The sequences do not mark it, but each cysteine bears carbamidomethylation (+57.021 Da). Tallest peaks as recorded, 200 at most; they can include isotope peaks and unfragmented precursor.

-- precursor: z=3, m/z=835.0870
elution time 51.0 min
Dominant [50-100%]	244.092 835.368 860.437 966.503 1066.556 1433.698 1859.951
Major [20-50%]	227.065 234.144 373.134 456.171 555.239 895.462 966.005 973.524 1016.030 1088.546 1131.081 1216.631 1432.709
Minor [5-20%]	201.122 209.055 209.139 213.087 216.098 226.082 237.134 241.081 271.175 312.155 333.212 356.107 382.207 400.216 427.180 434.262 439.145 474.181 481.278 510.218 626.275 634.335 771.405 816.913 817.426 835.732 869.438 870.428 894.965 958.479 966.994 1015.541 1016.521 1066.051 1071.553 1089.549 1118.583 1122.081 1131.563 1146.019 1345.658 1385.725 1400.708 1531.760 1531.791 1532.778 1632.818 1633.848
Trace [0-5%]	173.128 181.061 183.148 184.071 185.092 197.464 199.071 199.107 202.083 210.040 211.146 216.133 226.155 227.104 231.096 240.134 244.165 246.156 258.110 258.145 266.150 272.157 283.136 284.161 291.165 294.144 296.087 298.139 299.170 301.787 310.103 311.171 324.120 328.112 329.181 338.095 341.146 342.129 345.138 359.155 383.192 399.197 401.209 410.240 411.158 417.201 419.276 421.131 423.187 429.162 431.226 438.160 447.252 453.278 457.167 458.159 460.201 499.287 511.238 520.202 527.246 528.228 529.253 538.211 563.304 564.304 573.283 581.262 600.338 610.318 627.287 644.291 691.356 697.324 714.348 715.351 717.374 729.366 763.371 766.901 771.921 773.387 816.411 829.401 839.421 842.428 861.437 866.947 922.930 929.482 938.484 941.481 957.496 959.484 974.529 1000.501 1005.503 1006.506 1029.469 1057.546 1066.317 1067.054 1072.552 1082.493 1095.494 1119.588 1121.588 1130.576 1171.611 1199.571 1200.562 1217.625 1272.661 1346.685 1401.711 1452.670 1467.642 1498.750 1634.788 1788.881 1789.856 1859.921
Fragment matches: 173.128 [int. TV-CO] | 199.107 [int. PE-CO] | 201.122 [int. TV] | 213.087 [int. ET-H2O] | 216.098 [a2] | 216.133 [y2-H2O] | 226.082 [b2-H2O] | 227.065 [b2-NH3] | 227.104 [int. PE] | 231.096 [int. ET] | 234.144 [y2] | 240.134 [int. EK-H2O] | 244.092 [b2] | 258.110 [int. QE] | 258.145 [int. EK] | 272.157 [int. TVA] | 298.139 [int. PEA] | 299.170 [int. VAAG] | 329.181 [int. AGVT] | 333.212 [y3] | 341.146 [int. QET-H2O] | 345.138 [a3] | 356.107 [b3-NH3] | 359.155 [int. QET] | 373.134 [b3] | 427.180 [int. PEAE] | 434.262 [y4] | 456.171 [b4-H2O] | 460.201 [int. SEKD] | 474.181 [b4] | 528.228 [int. PEAET] | 555.239 [b5-H2O] | 563.304 [y5] | 564.304 [y5 M+1] | 626.275 [b6-H2O] | 634.335 [y6] | 644.291 [b6] | 697.324 [b7-H2O] | 763.371 [y7] | 816.913 [y15^2+] | 829.401 [precursor-NH3^3+] | 842.428 [y8-H2O] | 860.437 [y8] | 861.437 [y8 M+1] | 894.965 [y17^2+] | 957.496 [y19-NH3^2+] | 966.005 [y19^2+] | 973.524 [y9] | 974.529 [y9 M+1] | 1015.541 [y20^2+] | 1057.546 [y21-NH3^2+] | 1066.051 [y21^2+] | 1071.553 [b11] | 1072.552 [b11 M+1] | 1088.546 [y10] | 1089.549 [y10 M+1] | 1121.588 [y22-H2O^2+] | 1122.081 [y22-NH3^2+] | 1130.576 [y22^2+] | 1216.631 [y11] | 1217.625 [y11 M+1] | 1345.658 [y12] | 1432.709 [y13] | 1531.791 [y14] | 1632.818 [y15] | 1788.881 [y17] | 1859.951 [y18]
Match: DQETVAAGVTVSEKDLPEAETVSK 0.99
Formula: C105H175N27O43
Matched intensity: 50%
Backbone bonds with an ion: 20 of 23
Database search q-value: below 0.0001
Measured neutral mass: 2502.239 Da

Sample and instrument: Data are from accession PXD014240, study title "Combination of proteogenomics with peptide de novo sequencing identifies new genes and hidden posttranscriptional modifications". Material from Sordaria macrospora was analysed. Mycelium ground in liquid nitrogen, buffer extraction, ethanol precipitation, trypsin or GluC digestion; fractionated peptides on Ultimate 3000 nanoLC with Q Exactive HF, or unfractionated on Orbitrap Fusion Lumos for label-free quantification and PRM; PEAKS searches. Experimental condition: strain: R19027 (wild type); genotype: wild type; genome: PRJNA391581; material: mycelium; time: 7 days; medium: BMM liquid medium; method: trypsin digestion, pH 8. The peptides result from digestion with trypsin.